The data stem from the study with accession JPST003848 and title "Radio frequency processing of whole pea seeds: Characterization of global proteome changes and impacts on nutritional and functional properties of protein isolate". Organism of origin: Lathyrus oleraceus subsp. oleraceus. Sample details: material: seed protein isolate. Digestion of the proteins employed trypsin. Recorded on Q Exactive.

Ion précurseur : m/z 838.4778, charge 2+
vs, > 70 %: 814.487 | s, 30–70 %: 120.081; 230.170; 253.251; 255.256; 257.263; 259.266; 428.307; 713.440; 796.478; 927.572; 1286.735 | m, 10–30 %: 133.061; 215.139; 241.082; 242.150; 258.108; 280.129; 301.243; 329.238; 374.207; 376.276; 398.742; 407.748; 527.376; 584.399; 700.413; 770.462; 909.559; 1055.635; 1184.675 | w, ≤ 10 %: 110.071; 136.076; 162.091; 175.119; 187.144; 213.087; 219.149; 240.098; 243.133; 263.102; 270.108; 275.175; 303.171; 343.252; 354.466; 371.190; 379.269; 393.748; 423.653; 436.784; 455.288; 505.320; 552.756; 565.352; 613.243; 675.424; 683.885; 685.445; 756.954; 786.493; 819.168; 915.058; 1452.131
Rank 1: [TMT6plex]-VVVGETLQEIVFN
Estimated confidence: high, 99%
Chemical formula: C74[13C]4H127N16[15N]O23
Calculated monoisotopic mass: 1674.9395 Da
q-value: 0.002
Neutral mass: 1674.941 Da
Termini: one end was not made by the enzyme
Assigned peaks: 133.06 y1, 280.13 y2, 329.24 b1, 428.31 b2, 527.38 b3, 584.40 b4, 713.44 b5, 814.49 b6, 927.57 b7, 1055.64 b8, 1184.68 b9, 263.10 y2-17, 796.48 b6-18, 909.56 b7-18, 301.24 a1, 685.45 a5, 786.49 a6, 187.14 internal-TL-28, 215.14 internal-TL, 240.10 internal-QE-18, 242.15 internal-LQ, 243.13 internal-EI, 258.11 internal-QE, 371.19 internal-LQE, 120.08 imm. F, 230.17 cleaved tag